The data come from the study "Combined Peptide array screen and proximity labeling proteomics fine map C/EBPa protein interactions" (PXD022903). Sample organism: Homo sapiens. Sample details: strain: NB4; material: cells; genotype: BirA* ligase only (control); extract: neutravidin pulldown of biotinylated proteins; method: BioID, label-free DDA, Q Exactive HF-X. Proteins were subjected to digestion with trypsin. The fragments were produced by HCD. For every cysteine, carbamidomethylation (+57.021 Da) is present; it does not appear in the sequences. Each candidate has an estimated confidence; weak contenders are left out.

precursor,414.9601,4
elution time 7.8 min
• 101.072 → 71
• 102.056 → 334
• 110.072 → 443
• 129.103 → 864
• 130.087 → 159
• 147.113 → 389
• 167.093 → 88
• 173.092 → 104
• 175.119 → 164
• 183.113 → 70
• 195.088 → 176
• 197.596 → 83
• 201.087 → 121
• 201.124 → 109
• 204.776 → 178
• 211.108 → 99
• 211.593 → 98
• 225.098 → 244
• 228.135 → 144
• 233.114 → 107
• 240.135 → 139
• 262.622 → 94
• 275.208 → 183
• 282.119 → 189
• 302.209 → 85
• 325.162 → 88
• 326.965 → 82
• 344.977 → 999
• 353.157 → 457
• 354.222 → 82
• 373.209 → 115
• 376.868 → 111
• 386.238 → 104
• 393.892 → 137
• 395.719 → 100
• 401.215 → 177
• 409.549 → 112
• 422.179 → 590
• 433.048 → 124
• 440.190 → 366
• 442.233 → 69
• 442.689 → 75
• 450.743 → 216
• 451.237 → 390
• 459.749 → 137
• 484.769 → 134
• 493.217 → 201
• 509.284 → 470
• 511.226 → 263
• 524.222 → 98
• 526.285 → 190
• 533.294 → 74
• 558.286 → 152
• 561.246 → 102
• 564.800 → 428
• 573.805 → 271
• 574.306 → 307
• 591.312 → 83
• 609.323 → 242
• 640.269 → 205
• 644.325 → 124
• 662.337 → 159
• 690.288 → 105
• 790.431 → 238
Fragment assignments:
147.113	y1 +K
275.208	y2 +K
533.294	y4 +EE
662.337	y5 +E
790.431	y6 +K
395.719	y6 2+
459.749	y7 2+ +Q
509.284	y8 2+ +V
573.805	y9 2+ +E
609.323	y10 2+ +A
225.098	b2 +HS
282.119	b3 +G
353.157	b4 +A
440.190	b5 +S
511.226	b6 +A
640.269	b7 +E
129.103	y1-H2O
130.087	y1-NH3
386.238	y3-H2O
644.325	y5-H2O
450.743	y7-H2O 2+
451.237	y7-NH3 2+
564.800	y9-H2O 2+
422.179	b5-H2O
211.593	b5-H2O 2+
493.217	b6-H2O
325.162	a4
173.092	int(AE-CO)
201.087	int(AE)
228.135	int(VQ)
101.072	imm. Q
102.056	imm. E
110.072	imm. H
574.306	y9 2+ iso1
Peptide: HSGASAEVQKEEEKK (0.99)
Precursor mass error: -0.1 ppm | Intensity explained: 67% | Backbone bonds with an ion: 12 of 14 | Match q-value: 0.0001 | Source protein: DnaJ homolog subfamily C member 7 (DNAJC7, Q99615) | Species: Homo sapiens | Measured neutral mass: 1655.811 Da